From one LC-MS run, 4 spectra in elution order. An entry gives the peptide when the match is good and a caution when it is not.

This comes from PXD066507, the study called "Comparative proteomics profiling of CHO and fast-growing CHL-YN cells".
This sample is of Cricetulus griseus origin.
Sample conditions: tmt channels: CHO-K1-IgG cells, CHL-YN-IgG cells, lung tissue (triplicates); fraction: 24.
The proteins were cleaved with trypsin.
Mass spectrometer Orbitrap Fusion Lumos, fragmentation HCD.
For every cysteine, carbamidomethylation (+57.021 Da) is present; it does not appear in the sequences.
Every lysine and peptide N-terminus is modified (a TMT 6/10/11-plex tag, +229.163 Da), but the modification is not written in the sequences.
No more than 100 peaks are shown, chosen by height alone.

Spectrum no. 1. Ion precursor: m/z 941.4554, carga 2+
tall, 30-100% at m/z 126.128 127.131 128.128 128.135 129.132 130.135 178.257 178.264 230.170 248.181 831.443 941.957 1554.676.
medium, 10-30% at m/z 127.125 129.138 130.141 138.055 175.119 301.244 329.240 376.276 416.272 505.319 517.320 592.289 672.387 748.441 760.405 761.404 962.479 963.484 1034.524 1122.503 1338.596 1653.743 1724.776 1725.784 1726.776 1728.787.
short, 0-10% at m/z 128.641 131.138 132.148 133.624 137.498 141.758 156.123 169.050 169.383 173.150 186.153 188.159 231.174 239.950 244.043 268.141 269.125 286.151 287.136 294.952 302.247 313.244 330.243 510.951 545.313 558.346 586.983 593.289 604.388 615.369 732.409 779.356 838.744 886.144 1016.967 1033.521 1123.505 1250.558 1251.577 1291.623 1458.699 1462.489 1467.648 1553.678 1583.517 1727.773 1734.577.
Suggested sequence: VSESGAAMAAGESMAQR (secure, 99%)
Peaks accounted for: 175.119 = y1; 592.289 = y5; 1122.503 = y11; 1250.558 = y13; 1553.678 = y16; 329.240 = b1; 416.272 = b2; 545.313 = b3; 760.405 = b6; 831.443 = b7; 962.479 = b8; 1033.521 = b9; 286.151 = y2-NH3; 301.244 = a1; 517.320 = a3; 732.409 = a6; 287.136 = internal SGAA; 230.170 = intact tag; 126.128 = reporter ion; 127.125 = reporter ion; 127.131 = reporter ion; 128.128 = reporter ion; 128.135 = reporter ion; 129.132 = reporter ion; 129.138 = reporter ion; 130.135 = reporter ion; 130.141 = reporter ion; 131.138 = reporter ion; 231.174 = intact tag isotope; 302.247 = a1 isotope; 330.243 = b1 isotope; 593.289 = y5 isotope; 761.404 = b6 isotope; 963.484 = b8 isotope; 1123.505 = y11 isotope

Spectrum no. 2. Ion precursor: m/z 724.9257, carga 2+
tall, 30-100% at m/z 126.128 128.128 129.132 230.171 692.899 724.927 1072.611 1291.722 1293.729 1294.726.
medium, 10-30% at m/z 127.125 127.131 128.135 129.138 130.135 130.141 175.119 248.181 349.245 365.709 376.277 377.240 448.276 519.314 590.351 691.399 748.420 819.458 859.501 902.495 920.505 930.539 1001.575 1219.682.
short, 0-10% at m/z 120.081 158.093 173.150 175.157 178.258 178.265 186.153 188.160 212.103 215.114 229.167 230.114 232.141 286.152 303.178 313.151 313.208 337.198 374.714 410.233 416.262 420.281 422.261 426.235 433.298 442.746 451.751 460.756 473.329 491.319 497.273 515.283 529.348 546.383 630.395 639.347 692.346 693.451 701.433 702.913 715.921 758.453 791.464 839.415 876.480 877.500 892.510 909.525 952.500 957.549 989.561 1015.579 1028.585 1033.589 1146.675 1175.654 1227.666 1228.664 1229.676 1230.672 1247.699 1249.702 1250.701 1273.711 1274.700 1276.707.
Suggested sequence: FAAATGATLIAGR (favoured, 75%)
Peaks accounted for: 175.119 = y1; 232.141 = y2; 303.178 = y3; 416.262 = y4; 529.348 = y5; 630.395 = y6; 701.433 = y7; 758.453 = y8; 859.501 = y9; 930.539 = y10; 1001.575 = y11; 1072.611 = y12; 377.240 = b1; 448.276 = b2; 519.314 = b3; 590.351 = b4; 691.399 = b5; 748.420 = b6; 819.458 = b7; 920.505 = b8; 1033.589 = b9; 1146.675 = b10; 158.093 = y1-NH3; 215.114 = y2-NH3; 286.152 = y3-NH3; 902.495 = b8-H2O; 1015.579 = b9-H2O; 349.245 = a1; 420.281 = a2; 491.319 = a3; 791.464 = a7; 892.510 = a8; 715.921 = prec-H2O^2+; 724.927 = prec^2+; 212.103 = internal ATG-H2O; 230.114 = internal ATG; 120.081 = imm(F); 230.171 = intact tag; 126.128 = reporter ion; 127.125 = reporter ion; 127.131 = reporter ion; 128.128 = reporter ion; 128.135 = reporter ion; 129.132 = reporter ion; 129.138 = reporter ion; 130.135 = reporter ion; 130.141 = reporter ion

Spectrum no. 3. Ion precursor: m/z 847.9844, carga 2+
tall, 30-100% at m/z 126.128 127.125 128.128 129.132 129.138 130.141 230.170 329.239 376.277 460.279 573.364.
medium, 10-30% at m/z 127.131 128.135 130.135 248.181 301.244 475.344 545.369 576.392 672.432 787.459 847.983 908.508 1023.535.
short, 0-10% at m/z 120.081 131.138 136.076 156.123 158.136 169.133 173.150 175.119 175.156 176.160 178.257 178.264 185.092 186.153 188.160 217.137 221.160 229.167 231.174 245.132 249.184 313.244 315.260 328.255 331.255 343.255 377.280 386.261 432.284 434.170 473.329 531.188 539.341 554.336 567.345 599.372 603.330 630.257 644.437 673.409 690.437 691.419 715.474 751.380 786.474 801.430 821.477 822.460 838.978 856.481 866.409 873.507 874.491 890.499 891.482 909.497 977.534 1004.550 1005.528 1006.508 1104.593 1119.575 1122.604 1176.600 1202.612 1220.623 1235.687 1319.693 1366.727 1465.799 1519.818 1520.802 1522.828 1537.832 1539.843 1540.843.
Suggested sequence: VMLVN(deam)SMNTVK (probable, 90%); or VMLVNSMN(deam)TVK (outside chance, 10%)
Too few site-determining ions to place the modification firmly.
Peaks accounted for (best match): 376.277 = y1; 475.344 = y2; 576.392 = y3; 690.437 = y4; 821.477 = y5; 908.508 = y6; 1023.535 = y7; 1122.604 = y8; 1235.687 = y9; 1366.727 = y10; 329.239 = b1; 460.279 = b2; 573.364 = b3; 672.432 = b4; 787.459 = b5; 874.491 = b6; 1005.528 = b7; 1119.575 = b8; 1220.623 = b9; 1319.693 = b10; 673.409 = y4-NH3; 890.499 = y6-H2O; 891.482 = y6-NH3; 1006.508 = y7-NH3; 1104.593 = y8-H2O; 856.481 = b6-H2O; 1202.612 = b9-H2O; 301.244 = a1; 432.284 = a2; 545.369 = a3; 644.437 = a4; 977.534 = a7; 838.978 = prec-H2O^2+; 847.983 = prec^2+; 217.137 = internal ML-CO; 245.132 = internal ML; 434.170 = internal SMNT; 230.170 = intact tag; 126.128 = reporter ion; 127.125 = reporter ion; 127.131 = reporter ion; 128.128 = reporter ion; 128.135 = reporter ion; 129.132 = reporter ion; 129.138 = reporter ion; 130.135 = reporter ion; 130.141 = reporter ion; 131.138 = reporter ion; 231.174 = intact tag isotope; 377.280 = y1 isotope

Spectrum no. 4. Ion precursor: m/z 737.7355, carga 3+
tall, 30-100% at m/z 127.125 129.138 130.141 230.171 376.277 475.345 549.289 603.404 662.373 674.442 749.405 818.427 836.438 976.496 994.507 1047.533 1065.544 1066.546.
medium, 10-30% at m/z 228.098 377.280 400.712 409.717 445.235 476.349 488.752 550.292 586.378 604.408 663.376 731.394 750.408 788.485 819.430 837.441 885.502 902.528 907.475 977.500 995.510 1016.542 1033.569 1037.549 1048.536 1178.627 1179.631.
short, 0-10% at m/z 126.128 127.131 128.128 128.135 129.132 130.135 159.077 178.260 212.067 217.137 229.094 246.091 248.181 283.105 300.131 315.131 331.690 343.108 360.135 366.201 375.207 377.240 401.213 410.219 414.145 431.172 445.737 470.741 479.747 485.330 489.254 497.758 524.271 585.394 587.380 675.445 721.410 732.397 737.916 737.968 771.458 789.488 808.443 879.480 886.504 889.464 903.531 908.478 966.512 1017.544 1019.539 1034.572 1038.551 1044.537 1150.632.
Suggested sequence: FGDLSSASAIMNNAQVK (secure, 99%)
Peaks accounted for: 376.277 = y1; 475.345 = y2; 603.404 = y3; 674.442 = y4; 788.485 = y5; 902.528 = y6; 1033.569 = y7; 889.464 = y15^2+; 377.240 = b1; 549.289 = b3; 662.373 = b4; 749.405 = b5; 836.438 = b6; 907.475 = b7; 994.507 = b8; 1065.544 = b9; 1178.627 = b10; 585.394 = y3-H2O; 586.378 = y3-NH3; 771.458 = y5-NH3; 885.502 = y6-NH3; 1016.542 = y7-NH3; 731.394 = b5-H2O; 818.427 = b6-H2O; 976.496 = b8-H2O; 1047.533 = b9-H2O; 721.410 = a5; 808.443 = a6; 879.480 = a7; 966.512 = a8; 1037.549 = a9; 1150.632 = a10; 159.077 = internal SA; 229.094 = internal NN; 246.091 = internal MN; 300.131 = internal NNA; 360.135 = internal MNN; 431.172 = internal MNNA; 230.171 = intact tag; 126.128 = reporter ion; 127.125 = reporter ion; 127.131 = reporter ion; 128.128 = reporter ion; 128.135 = reporter ion; 129.132 = reporter ion; 129.138 = reporter ion; 130.135 = reporter ion; 130.141 = reporter ion; 377.280 = y1 isotope; 476.349 = y2 isotope; 550.292 = b3 isotope; 587.380 = y3-NH3 isotope; 604.408 = y3 isotope; 663.376 = b4 isotope; 675.445 = y4 isotope; 732.397 = b5-H2O isotope; 750.408 = b5 isotope; 789.488 = y5 isotope; 819.430 = b6-H2O isotope; 837.441 = b6 isotope; 886.504 = y6-NH3 isotope; 903.531 = y6 isotope; 908.478 = b7 isotope; 977.500 = b8-H2O isotope; 995.510 = b8 isotope; 1017.544 = y7-NH3 isotope; 1034.572 = y7 isotope; 1038.551 = a9 isotope; 1048.536 = b9-H2O isotope; 1066.546 = b9 isotope; 1179.631 = b10 isotope